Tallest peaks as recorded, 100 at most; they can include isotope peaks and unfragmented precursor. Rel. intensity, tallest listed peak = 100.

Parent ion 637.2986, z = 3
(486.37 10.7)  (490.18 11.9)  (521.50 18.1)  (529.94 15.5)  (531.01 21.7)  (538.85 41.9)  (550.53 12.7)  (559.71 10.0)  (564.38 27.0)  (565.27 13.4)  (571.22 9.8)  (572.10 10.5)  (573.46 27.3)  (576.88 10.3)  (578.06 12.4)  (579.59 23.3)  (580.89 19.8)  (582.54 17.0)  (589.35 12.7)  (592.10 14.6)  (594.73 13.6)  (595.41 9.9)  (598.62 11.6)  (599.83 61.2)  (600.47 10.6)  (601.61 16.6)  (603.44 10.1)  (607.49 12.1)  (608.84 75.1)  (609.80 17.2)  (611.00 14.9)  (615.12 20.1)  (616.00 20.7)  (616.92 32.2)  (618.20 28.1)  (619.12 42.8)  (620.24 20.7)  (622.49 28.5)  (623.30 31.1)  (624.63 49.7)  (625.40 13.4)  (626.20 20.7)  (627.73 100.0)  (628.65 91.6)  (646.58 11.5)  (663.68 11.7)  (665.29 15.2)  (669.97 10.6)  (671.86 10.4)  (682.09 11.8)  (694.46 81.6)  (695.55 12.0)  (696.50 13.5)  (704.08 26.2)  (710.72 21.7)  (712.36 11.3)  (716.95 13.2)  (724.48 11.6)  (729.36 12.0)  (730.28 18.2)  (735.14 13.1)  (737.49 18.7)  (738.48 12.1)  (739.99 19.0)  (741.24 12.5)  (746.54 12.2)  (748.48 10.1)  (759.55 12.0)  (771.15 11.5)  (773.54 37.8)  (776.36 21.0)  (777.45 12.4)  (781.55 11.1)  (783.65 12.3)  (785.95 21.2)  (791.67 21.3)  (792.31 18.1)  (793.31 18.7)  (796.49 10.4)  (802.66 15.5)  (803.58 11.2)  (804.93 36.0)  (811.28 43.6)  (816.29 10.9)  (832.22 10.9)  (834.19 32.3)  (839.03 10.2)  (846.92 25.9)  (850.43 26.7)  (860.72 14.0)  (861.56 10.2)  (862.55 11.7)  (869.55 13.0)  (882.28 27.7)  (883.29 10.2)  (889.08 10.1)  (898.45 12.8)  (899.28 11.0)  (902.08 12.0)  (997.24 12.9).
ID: GDEGMKDTPEGVAEYLAK (firm)
Molecular formula: C81H128N20O31S
Calculated monoisotopic mass: 1908.8775 Da
Error: -1.9 ppm
Backbone bonds with an ion: 9 of 17
Order not shown by the fragments: G1-D2, G4-K6, P9-E10, G11-V12, E14-L16, A17-K18
Peak assignments: b5 or y9 2+ (490.18), y10 2+ (538.85), y11 2+ (589.35), b12-H2O 2+ (599.83), b12 2+ (608.84), b6 (618.20), y5 (623.30), y6 (694.46), y6 isotope (695.55), y14 2+ or y7-NH3 (776.36), y15 2+ (804.93), b8-H2O (816.29), b8 (834.19), b16 2+ (846.92), y8 (850.43), y16 2+ (869.55)

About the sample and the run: Species listed for the study: Bathymodiolus thermophilus and Bathymodiolus azoricus. Sample conditions: material: gill tissue. Proteolysis: trypsin. Fragment m/z values are accurate only to about 0.5.